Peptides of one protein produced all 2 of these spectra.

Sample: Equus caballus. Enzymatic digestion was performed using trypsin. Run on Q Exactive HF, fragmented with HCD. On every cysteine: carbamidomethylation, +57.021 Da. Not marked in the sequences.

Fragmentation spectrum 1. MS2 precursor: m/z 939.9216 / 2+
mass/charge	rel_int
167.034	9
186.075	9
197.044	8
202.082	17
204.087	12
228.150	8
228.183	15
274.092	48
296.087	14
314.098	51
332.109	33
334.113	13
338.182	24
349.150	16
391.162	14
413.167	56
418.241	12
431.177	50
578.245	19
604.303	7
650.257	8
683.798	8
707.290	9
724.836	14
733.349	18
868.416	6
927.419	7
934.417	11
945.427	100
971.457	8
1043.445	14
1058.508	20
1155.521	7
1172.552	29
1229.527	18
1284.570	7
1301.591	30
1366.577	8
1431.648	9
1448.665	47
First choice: [Formyl]-DSTVFENLPDEADRDK
Match probability: 0.90
Explained peaks: 418.24 y3, 604.30 y5, 733.35 y6, 945.43 y8, 1058.51 y9, 1172.55 y10, 1301.59 y11, 1448.67 y12, 724.84 y12^2, 868.42 y15^2, 332.11 b3, 431.18 b4, 578.25 b5, 707.29 b6, 934.42 b8, 927.42 y8-H2O, 1155.52 y10-NH3, 1284.57 y11-NH3, 1431.65 y12-NH3, 314.10 b3-H2O, 413.17 b4-H2O, 391.16 internal FEN

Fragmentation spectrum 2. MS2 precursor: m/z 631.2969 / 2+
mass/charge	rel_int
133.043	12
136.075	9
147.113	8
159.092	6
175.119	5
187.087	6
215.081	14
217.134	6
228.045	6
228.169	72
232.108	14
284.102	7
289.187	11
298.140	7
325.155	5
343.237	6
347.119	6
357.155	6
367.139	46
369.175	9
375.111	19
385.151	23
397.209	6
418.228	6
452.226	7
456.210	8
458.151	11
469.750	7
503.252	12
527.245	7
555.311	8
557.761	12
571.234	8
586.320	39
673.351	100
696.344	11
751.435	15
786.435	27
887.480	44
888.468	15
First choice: [Formyl]-WCTISPAEAAK
Match probability: 0.90
Explained peaks: 147.11 y1, 289.19 y3, 418.23 y4, 586.32 y6, 673.35 y7, 786.44 y8, 887.48 y9, 215.08 b1, 375.11 b2, 458.15 b3-H2O, 571.23 b4-H2O, 187.09 a1, 347.12 a2, 298.14 internal PAE, 369.18 internal PAEA, 133.04 imm C(cam), 159.09 imm W

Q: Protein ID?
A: Lactotransferrin (LTF, O77811).

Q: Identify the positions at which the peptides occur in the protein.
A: WCTISPAEAAK (14-24), DSTVFENLPDEADRDK (217-232).

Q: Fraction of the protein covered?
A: 27 of its 695 residues (4%).